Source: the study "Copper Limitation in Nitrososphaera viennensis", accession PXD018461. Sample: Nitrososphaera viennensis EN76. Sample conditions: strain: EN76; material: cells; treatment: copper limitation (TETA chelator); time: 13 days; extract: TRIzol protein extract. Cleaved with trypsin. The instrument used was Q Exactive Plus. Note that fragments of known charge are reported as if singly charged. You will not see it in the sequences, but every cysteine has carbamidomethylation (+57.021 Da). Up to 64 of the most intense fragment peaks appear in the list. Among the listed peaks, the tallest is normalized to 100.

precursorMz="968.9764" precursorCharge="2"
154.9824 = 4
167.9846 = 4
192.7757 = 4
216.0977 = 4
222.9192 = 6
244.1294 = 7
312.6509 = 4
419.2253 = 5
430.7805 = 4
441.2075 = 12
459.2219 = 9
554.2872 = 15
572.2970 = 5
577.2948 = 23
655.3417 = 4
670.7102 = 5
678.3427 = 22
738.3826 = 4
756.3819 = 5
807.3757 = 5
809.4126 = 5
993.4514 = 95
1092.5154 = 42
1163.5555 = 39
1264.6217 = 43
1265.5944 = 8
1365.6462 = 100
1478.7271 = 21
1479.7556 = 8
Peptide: SGVNTLTTAVGEETGTNTGK
How sure: high, 99%
Other contenders: -
PTMs: none; Elemental formula: C78H133N23O34; Calculated mass: 1935.9385 Da; Explained intensity: 89%; Cleavages seen: 11 of 19; Protein match: Uncharacterized protein (NVIE_016740, A0A060HS03); Taxon: Nitrososphaera viennensis; Neutral mass: 1935.938 Da; Residues the ladder does not order: S1-V3, N4-T5, G11-E12, G15-T16, N17-K20
Identified fragments: 419.2253: y4+; 577.2948: y6+; 678.3427: y7+; 807.3757: y8+; 993.4514: y10+; 1092.5154: y11+; 1163.5555: y12+; 1264.6217: y13+; 1365.6462: y14+; 1478.7271: y15+; 244.1294: b3+; 459.2219: b5+; 572.2970: b6+; 441.2075: b5-H2O+; 554.2872: b6-H2O+; 655.3417: b7-H2O+; 756.3819: b8-H2O+; 216.0977: internal NT